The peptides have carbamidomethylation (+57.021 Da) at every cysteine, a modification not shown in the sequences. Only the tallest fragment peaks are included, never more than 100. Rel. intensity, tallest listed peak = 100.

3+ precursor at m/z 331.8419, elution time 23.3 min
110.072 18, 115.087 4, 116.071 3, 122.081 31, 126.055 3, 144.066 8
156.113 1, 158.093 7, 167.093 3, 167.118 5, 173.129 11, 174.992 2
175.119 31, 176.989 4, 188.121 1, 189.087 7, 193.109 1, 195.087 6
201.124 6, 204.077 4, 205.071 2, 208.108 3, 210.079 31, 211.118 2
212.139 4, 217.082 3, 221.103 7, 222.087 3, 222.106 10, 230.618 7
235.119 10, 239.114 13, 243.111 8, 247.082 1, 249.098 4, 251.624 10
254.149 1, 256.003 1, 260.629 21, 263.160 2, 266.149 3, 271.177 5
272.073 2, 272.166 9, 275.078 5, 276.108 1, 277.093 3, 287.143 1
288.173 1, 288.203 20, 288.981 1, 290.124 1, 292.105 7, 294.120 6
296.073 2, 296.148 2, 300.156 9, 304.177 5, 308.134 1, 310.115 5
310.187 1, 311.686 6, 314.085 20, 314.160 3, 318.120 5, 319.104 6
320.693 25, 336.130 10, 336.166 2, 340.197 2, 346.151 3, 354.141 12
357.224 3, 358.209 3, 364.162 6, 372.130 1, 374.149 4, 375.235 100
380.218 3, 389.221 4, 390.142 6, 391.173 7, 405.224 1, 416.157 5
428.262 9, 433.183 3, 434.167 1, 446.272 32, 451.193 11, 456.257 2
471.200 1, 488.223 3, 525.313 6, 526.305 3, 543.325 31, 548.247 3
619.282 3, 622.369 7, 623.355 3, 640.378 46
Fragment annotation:
175.119  y1 +R
288.203  y2 +L
375.235  y3 +S
188.121  y3++
446.272  y4 +A
543.325  y5 +P
272.166  y5++
640.378  y6 +P
320.693  y6++
389.221  y7++ +H
217.082  b2 +DT
354.141  b3 +H
451.193  b4 +P
548.247  b5 +P
619.282  b6 +A
158.093  y1-NH3
271.177  y2-NH3
357.224  y3-H2O
358.209  y3-NH3
428.262  y4-H2O
525.313  y5-H2O
263.160  y5-H2O++
622.369  y6-H2O
623.355  y6-NH3
311.686  y6-H2O++
380.218  y7-H2O++
336.130  b3-H2O
433.183  b4-H2O
189.087  a2
173.129  internal SL-CO
201.124  internal SL
211.118  internal TH-CO
221.103  internal TH-H2O
235.119  internal HP
239.114  internal TH
266.149  internal PPA
336.166  internal THP
110.072  imm H
Best candidate: DTHPPASLR, 99%
Elemental formula: C42H68N14O14; Precursor error: -0.1 ppm; Matched intensity: 60%; Organism: Homo sapiens; Measured neutral mass: 992.504 Da

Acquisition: The sample derives from Homo sapiens. The data were collected using HCD fragmentation.